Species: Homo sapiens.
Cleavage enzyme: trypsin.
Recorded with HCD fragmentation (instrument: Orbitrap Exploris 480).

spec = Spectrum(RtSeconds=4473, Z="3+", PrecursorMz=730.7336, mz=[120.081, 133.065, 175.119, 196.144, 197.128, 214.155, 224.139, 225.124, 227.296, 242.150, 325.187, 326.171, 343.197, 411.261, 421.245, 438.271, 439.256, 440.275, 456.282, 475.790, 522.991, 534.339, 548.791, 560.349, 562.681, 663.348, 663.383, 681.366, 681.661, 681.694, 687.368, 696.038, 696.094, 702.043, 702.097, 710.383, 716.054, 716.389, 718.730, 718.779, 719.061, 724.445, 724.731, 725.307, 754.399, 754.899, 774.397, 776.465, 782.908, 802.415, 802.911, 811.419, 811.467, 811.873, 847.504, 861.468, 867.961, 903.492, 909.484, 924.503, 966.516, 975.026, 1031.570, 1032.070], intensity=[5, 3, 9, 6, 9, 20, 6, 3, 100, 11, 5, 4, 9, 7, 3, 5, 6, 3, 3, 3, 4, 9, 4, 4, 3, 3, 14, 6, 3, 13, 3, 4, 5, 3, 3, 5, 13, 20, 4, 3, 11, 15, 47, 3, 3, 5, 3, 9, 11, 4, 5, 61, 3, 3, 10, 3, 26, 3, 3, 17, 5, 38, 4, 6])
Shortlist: none found
Observed mass: 2189.179 Da